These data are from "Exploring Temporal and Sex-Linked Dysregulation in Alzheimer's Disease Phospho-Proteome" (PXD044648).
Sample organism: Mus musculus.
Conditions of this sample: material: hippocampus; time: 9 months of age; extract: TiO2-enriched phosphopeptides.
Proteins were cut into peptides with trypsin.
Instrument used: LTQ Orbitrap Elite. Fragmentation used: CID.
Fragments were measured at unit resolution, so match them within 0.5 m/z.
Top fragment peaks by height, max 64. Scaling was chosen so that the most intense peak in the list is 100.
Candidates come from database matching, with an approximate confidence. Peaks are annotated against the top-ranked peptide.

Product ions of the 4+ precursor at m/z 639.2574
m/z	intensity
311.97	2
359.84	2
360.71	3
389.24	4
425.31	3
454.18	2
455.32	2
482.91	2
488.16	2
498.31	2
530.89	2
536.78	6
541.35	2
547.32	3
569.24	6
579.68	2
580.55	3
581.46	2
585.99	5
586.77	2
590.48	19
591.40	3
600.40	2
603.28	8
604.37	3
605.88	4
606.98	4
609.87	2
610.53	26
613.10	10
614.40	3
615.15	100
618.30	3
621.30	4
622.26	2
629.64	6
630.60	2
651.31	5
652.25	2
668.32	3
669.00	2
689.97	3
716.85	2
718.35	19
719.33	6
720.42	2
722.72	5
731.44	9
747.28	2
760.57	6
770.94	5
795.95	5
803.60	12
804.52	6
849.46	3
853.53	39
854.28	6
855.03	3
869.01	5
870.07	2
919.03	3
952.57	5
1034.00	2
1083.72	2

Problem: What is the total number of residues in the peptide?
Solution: Peptide length = 21 residues.

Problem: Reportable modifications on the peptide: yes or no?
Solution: Yes, this peptide carries phosphorylation on S3 and phosphorylation on S6.

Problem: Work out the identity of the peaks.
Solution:
- y5, 603.28
- y6 +D, 718.35
- y7 +M, 849.46
- y15++, 869.01
- b5, 651.31
- b12++, 731.44
- b13++ +E, 795.95
- b14++ +D, 853.53
- b15++ +M, 919.03
- b15+++, 613.10
- b20+++, 803.60
- b6-H3PO4++, 360.71
- p-H3PO4++++, 615.15
- y5 M+1, 604.37
- b5 M+1, 652.25
- y6 M+1, 719.33

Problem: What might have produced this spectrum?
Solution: RES(+79.97)VVS(+79.97)GDDRAEEDMDDVLEK [0.99]